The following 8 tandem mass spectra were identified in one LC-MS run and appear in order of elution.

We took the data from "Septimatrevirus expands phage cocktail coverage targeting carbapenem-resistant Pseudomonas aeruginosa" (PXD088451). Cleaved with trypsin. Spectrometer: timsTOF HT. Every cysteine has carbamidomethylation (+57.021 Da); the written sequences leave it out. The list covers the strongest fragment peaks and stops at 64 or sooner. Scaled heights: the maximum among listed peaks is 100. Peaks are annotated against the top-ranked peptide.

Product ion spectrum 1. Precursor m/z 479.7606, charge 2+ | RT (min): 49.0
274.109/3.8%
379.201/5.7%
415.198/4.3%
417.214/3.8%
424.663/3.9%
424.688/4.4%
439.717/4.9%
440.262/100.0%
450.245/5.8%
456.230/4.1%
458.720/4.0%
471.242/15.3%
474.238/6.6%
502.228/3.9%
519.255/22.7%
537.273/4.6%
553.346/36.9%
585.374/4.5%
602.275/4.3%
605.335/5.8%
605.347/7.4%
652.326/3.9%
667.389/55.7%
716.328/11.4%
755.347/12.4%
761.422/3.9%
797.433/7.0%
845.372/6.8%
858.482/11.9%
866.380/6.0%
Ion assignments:
mz,ion
440.262,y_4
553.346,y_5
667.389,y_6
519.255,b_5
797.433,y_7-NH3
502.228,b_5-NH3
471.242,prec-NH3^2
Best hit: GSFNLPPAR
Conf.: strong, 90%
Not ruled out: none found

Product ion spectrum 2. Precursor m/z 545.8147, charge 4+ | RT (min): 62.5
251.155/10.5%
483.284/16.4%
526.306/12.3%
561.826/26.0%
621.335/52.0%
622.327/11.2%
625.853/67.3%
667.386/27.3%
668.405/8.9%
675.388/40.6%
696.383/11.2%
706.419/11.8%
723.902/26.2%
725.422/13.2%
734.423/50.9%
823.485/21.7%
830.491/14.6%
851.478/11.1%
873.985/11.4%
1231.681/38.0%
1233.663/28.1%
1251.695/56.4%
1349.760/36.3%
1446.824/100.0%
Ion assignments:
mz,ion
667.386,y_6
823.485,y_7
526.306,y_9^2
561.826,y_10^2
625.853,y_11^2
1349.760,y_12
675.388,y_12^2
1446.824,y_13
723.902,y_13^2
251.155,b_2
621.335,b_6
734.423,b_7
1233.663,y_11-NH3
Best hit: IHAIGEIPVQAIDRPAVQPR
Conf.: strong, 90%
Not ruled out: none found

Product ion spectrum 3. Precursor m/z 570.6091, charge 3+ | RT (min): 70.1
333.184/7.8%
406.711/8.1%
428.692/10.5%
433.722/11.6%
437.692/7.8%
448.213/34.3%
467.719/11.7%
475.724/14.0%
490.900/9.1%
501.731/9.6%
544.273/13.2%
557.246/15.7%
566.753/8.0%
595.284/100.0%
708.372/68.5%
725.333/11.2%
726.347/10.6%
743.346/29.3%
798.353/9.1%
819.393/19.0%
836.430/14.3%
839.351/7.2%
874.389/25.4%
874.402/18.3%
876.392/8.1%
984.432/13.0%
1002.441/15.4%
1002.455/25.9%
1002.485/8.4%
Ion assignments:
mz,ion
333.184,y_3
448.213,y_4
595.284,y_5
708.372,y_6
836.430,y_7
557.246,b_6
743.346,b_8
874.389,b_9
437.692,b_9^2
1002.441,b_10
501.731,b_10^2
819.393,y_7-NH3
475.724,y_8-NH3^2
725.333,b_8-H2O
428.692,b_9-H2O^2
984.432,b_10-H2O
Best hit: GFSGHASVMQLFDGTR
Conf.: strong, 90%
Not ruled out: none found

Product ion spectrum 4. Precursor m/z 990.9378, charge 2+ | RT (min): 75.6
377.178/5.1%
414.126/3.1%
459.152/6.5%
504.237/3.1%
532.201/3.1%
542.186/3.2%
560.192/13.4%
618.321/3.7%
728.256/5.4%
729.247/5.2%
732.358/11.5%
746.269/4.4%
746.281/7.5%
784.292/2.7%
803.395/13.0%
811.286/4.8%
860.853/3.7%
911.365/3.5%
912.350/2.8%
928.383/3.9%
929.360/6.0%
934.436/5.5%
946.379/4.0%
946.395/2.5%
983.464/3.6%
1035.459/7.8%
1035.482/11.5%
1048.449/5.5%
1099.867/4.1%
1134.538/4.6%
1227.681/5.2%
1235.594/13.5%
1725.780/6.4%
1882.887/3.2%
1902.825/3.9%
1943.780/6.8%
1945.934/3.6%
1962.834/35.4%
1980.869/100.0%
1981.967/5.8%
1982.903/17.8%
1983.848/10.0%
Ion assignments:
mz,ion
504.237,y_5
732.358,y_7
803.395,y_8
934.436,y_9
1035.482,y_10
1134.538,y_11
1235.594,y_12
459.152,b_4
560.192,b_5
746.269,b_6
946.395,b_8
542.186,b_5-H2O
728.256,b_6-H2O
729.247,b_6-NH3
928.383,b_8-H2O
929.360,b_8-NH3
532.201,a_5
1980.869,prec
Best hit: NDDNTWTVTMADLANGDK
Conf.: very strong, 99%
Not ruled out: none found

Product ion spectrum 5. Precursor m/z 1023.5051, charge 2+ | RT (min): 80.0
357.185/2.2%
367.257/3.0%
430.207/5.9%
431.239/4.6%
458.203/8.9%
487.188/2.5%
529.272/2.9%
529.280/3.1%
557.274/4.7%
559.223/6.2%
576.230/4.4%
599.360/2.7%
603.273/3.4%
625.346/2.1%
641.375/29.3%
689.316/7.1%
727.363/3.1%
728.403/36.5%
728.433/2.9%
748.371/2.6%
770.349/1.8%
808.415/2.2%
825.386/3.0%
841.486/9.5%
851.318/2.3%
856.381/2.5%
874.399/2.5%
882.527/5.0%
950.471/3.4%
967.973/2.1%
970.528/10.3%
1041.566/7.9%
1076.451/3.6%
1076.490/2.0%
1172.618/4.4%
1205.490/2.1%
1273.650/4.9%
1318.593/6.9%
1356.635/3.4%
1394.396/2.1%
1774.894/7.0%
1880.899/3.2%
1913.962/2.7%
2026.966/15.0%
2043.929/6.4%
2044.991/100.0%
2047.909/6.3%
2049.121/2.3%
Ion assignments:
mz,ion
431.239,y_3
641.375,y_5
728.403,y_6
841.486,y_7
970.528,y_8
1041.566,y_9
1172.618,y_10
1273.650,y_11
1774.894,y_15
458.203,b_4
557.274,b_5
874.399,b_8
1076.490,b_10
1318.593,b_12
856.381,b_8-H2O
430.207,a_4
529.280,a_5
Best hit: AEAWVSETMAEISPIQQR
Conf.: very strong, 99%
Not ruled out: none found

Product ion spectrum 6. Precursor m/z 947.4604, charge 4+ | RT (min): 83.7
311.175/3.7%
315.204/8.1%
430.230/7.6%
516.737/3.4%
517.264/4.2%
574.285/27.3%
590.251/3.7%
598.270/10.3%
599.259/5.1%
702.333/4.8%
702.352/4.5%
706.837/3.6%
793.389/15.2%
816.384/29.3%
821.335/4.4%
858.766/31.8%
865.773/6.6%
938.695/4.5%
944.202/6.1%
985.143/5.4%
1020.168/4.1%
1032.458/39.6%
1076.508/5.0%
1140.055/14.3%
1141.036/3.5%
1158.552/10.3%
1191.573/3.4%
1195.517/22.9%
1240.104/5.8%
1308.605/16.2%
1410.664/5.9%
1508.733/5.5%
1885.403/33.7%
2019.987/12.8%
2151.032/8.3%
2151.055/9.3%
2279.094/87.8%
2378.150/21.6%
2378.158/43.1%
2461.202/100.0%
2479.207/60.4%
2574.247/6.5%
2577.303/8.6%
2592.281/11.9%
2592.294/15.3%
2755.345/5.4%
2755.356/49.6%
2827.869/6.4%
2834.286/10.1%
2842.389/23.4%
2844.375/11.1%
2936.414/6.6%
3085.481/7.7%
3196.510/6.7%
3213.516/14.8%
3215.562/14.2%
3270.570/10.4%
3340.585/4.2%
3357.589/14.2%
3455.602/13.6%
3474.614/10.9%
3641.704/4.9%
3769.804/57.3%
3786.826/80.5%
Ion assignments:
mz,ion
315.204,y_3
430.230,y_4
517.264,y_5
574.285,y_6
702.333,y_7
816.384,y_8
1032.458,y_10
516.737,y_10^2
1195.517,y_11
598.270,y_11^2
1308.605,y_12
1508.733,y_14
2019.987,b_18
2151.032,b_19
2279.094,b_20
1140.055,b_20^2
2378.158,b_21
793.389,b_21^3
2479.207,b_22
1240.104,b_22^2
2592.281,b_23
2755.345,b_24
2842.389,b_25
3085.481,b_27
3213.516,b_28
3270.570,b_29
3357.589,b_30
2461.202,b_22-H2O
2574.247,b_23-H2O
3196.510,b_28-NH3
3340.585,b_30-NH3
3455.602,b_31-NH3
3786.826,prec
Best hit: YNQVSLHAEVSQQVAHDLMQVTLYSENQGSDPAK
Conf.: strong, 90%
Not ruled out: none found

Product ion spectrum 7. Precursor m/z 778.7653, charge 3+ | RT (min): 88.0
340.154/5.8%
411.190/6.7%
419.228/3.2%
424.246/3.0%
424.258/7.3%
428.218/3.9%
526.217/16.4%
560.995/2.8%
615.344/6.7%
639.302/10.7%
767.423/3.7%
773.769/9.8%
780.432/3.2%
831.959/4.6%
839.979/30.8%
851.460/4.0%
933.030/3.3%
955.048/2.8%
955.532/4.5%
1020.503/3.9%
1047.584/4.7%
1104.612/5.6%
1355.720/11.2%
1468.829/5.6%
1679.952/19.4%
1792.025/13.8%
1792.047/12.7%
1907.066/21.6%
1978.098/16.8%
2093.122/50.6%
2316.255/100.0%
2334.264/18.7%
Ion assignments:
mz,ion
419.228,y_4
615.344,y_6
1355.720,y_13
1468.829,y_14
839.979,y_16^2
1792.025,y_17
1907.066,y_18
1978.098,y_19
2093.122,y_20
428.218,b_4
340.154,b_3-NH3
411.190,b_4-NH3
526.217,b_5-NH3
639.302,b_6-NH3
851.460,b_16-H2O^2
2334.264,prec
Best hit: QIDADLPLLIIGGERDPVSQGK
Conf.: strong, 90%
Not ruled out: none found

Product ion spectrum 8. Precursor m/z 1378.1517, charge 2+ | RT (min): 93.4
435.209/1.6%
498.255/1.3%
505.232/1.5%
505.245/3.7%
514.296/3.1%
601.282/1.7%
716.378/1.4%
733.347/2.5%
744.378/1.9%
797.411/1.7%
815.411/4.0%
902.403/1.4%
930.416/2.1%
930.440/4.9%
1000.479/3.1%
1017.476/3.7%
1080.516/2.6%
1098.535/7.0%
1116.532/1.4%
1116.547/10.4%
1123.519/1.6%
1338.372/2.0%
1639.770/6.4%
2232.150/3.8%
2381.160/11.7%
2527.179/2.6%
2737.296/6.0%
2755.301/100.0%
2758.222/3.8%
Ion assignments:
mz,ion
505.232,y_5
733.347,y_7
1639.770,y_15
2527.179,y_24
514.296,b_5
744.378,b_7
815.411,b_8
930.440,b_9
1017.476,b_10
1116.547,b_11
797.411,b_8-H2O
1098.535,b_11-H2O
716.378,a_7
2755.301,prec
Best hit: VETLATEADSVPFAFTDDLDIASDGR
Conf.: strong, 90%
Not ruled out: none found